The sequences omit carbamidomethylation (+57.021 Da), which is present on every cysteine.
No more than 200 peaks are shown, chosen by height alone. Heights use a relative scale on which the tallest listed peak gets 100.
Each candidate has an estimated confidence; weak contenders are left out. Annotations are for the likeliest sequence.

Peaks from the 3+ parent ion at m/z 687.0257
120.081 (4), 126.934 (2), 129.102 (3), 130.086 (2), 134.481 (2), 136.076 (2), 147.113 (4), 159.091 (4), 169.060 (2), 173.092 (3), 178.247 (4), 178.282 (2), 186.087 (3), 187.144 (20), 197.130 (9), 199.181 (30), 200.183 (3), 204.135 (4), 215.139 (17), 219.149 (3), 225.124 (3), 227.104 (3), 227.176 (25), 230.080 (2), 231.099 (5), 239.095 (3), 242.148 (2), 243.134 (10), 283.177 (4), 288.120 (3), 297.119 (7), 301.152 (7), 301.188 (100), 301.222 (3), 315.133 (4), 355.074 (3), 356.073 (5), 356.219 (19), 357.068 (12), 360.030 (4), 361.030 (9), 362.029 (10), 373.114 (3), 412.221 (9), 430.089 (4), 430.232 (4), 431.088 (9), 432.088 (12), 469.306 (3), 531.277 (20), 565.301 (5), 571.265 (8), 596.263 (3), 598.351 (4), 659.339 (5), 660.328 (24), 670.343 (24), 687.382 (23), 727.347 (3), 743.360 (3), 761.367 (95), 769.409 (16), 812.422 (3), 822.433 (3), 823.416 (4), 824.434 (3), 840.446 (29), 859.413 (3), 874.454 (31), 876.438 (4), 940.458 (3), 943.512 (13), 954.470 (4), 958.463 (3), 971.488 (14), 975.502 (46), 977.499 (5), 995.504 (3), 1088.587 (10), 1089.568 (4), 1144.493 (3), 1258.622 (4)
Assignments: 129.102 y1-H2O; 130.086 y1-NH3; 147.113 y1; 186.087 internal GQ; 187.144 internal LT-CO; 197.130 internal LT-H2O; 199.181 a2; 200.183 a2 iso1; 204.135 y2; 215.139 internal LT; 225.124 internal LE-H2O; 227.104 internal EP; 227.176 b2; 231.099 internal TE; 243.134 internal LE; 283.177 y3-H2O; 297.119 internal EGQ-H2O; 301.188 y3; 315.133 internal EGQ; 356.219 b3; 412.221 y4-H2O; 430.232 y4; 469.306 b4; 531.277 y5; 598.351 b5; 660.328 y6; 743.360 y7-H2O; 761.367 y7; 822.433 b8-H2O; 823.416 b8-NH3; 840.446 b8; 874.454 y8; 954.470 b9-NH3; 971.488 b9; 975.502 y9; 1088.587 y10
Putative IDs:
1) LLELEGQGMLTITETEPGK	secure, 99%
Molecular formula: C89H151N21O32S
Bonds covered: 15 of 18
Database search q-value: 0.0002
Protein's organism: Trichoplusia ni
Observed mass: 2058.055 Da
Order not fixed by the main ion series: G6-G8

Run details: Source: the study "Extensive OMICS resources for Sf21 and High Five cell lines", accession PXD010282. Organisms in this study: Spodoptera frugiperda and Trichoplusia ni. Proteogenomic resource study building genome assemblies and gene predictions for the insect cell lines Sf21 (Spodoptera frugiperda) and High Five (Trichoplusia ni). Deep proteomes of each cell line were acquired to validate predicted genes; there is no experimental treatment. Experimental condition: strain: High Five; material: cells; extract: tryptic peptides, high pH reversed-phase prefractionated; method: MaxQuant Andromeda peak list, HCD FTMS. Digestion of the proteins employed trypsin. Fragments with a clear isotope pattern were recalculated as singly charged ions.